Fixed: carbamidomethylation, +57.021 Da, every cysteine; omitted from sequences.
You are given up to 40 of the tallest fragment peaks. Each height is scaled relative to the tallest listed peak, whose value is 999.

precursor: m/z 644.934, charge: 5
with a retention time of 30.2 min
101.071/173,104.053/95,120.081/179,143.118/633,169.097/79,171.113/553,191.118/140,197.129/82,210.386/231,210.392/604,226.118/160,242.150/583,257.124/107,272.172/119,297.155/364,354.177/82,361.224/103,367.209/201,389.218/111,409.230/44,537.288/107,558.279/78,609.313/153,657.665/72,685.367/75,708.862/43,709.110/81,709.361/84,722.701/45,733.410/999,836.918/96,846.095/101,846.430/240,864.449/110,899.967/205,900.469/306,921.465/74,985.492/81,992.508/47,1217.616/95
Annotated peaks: 733.410 [y6], 143.118 [a2], 242.150 [b3], 171.113 [b2], 297.155 [internal-PAQ], 900.469 [y15++ 13C], 846.430 [y21+++ 13C], 899.967 [y15++], 367.209 [y6++], 120.081 [Imm-F], 101.071 [Imm-Q], 226.118 [internal-QP], 609.313 [y10++], 272.172 [y2], 389.218 [b4], 864.449 [y7], 257.124 [internal-QQ], 537.288 [y4], 361.224 [a4], 846.095 [y21+++], 1217.616 [y10], 104.053 [Imm-M], 197.129 [internal-PV], 354.177 [internal-QPQ], 169.097 [internal-PA], 685.367 [b7], 992.508 [y8], 409.230 [y3]
Rank 1: GLAFPAQPQQQQQPPHHLPQQMPVQHPR
ID confidence: highly likely, 90%
Mods: none; Backbone bonds with an ion: 12 of 27; Protein: Transcription factor Jun (JUN, P05412); Protein positions: 194-221; Taxon: Homo sapiens; Residues the ladder does not order: G1-L2, P5-Q7, P8-Q13, P14-L18, P19-Q20, P23-V24, P27-R28

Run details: Derived from Homo sapiens. U2OS cells expressing lysine-deficient SUMO (K0-SUMO); SUMO-conjugated proteins purified, digested with Lys-C, SUMO-modified peptides enriched, measured unfractionated and in fractions F0-F6 on a Q Exactive HF. Sample conditions: strain: U2OS; material: cells; extract: SUMO-modified peptides enriched; method: Q Exactive HF, fractionated; fraction: fraction 6. MS/MS fragmentation: HCD.